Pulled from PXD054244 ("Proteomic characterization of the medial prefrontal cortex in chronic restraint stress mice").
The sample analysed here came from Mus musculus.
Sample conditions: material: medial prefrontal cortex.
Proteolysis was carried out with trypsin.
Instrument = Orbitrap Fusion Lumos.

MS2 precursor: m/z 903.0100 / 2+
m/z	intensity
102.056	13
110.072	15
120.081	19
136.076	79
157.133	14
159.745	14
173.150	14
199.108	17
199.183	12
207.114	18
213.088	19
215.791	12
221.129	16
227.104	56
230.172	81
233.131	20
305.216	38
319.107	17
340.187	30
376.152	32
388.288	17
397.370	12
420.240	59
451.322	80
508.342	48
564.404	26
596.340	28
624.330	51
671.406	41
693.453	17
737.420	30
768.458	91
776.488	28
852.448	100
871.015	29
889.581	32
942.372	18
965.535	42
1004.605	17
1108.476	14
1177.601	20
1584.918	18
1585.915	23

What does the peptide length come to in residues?
Its length is 10 residues.

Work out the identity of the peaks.
451.322: y1 +K[TMTpro], 564.404: y2 +L, 693.453: y3 +E, 420.240: b1 +[TMTpro]-D, 624.330: b3 +GF, 737.420: b4 +I, 852.448: b5 +D, 965.535: b6 +L, 776.488: y4-64, 1004.605: y6-64, 596.340: a3, 871.015: parent-64^2, 102.056: immonium E, 120.081: immonium F, 305.216: whole tag

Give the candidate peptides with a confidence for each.
[TMTpro]-DGFIDLM[Oxidation]ELK[TMTpro]
Certainty: 0.99

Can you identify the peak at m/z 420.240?
Peak at m/z 420.240, assigned b1: the first residue (D), charge 1+.